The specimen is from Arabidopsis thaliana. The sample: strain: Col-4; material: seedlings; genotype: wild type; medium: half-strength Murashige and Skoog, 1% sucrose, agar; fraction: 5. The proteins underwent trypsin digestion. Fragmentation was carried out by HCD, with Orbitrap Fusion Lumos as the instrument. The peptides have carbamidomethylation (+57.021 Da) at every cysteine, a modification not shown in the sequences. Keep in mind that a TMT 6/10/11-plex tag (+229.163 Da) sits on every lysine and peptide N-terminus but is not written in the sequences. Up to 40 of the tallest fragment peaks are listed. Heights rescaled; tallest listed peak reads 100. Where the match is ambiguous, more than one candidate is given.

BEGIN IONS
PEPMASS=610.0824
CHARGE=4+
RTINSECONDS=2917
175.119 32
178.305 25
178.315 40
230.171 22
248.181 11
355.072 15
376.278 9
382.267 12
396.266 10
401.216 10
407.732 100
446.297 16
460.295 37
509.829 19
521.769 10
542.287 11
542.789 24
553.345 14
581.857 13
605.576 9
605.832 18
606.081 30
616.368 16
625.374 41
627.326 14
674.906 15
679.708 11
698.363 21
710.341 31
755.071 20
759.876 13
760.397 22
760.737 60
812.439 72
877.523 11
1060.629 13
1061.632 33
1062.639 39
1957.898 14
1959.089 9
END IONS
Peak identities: y1 (175.119); y3 (401.216); y7++ (407.732); y13++ (710.341); y14++ (759.876); b3++ (396.266); b4++ (460.295); b5++ (509.829); b6++ (553.345); b7++ (581.857); b8++ (625.374); b9++ (674.906); b11++ (812.439); b15+++ (679.708); b17+++ (755.071); y5-NH3 (627.326); y6-NH3 (698.363); b8-H2O++ (616.368); prec-H2O++++ (605.576); prec-NH3++++ (605.832); intact tag (230.171); prec-NH3++++ M+1 (606.081)
Candidate sequences:
1) KGFQVSGSVCDVASRPER	secure
Formula: C98[13C]8H175N29[15N]2O32S; Calculated monoisotopic mass: 2436.2949 Da; Error: +2.3 ppm; Measured neutral mass: 2436.300 Da